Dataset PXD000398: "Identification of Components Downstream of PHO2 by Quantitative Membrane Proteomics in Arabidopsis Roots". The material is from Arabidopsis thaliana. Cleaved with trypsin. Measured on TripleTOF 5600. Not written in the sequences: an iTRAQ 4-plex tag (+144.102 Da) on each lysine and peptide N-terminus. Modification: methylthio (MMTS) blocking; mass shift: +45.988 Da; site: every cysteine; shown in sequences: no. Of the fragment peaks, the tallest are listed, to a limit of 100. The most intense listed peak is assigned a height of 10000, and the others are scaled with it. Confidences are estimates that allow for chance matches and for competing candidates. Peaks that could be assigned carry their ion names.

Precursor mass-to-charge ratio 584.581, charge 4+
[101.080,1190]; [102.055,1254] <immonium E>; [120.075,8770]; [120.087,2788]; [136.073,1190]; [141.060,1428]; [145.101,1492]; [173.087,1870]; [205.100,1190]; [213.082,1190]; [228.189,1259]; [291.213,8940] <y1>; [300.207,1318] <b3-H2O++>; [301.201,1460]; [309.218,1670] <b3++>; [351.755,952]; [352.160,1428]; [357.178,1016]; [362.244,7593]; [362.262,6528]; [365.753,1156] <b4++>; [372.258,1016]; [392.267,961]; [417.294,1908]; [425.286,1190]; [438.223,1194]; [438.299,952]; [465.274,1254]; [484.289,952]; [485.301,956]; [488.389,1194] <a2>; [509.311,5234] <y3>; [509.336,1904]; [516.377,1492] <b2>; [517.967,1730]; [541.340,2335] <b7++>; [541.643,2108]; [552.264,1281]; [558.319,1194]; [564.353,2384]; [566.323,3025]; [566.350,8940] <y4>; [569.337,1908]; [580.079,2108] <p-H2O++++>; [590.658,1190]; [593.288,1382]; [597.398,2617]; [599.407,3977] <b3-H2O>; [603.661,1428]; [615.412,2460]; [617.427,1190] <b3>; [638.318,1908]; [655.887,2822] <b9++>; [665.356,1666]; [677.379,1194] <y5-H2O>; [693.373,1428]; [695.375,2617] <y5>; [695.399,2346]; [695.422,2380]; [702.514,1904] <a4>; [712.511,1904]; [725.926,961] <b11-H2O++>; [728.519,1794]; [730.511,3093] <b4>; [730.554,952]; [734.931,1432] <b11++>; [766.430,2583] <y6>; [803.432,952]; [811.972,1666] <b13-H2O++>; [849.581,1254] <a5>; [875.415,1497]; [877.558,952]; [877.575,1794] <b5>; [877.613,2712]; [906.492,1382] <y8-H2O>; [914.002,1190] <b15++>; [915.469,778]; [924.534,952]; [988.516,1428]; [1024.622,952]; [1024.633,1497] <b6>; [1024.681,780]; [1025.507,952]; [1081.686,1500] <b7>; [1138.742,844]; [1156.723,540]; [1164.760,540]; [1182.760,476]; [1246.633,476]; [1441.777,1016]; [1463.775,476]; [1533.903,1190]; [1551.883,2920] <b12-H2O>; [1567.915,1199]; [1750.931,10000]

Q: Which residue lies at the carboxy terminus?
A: Lysine, K.

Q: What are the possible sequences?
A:
- KVTIFFGTQTGTAEGFAK [99%]

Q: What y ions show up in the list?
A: y1, y3, y4, y5 and y6.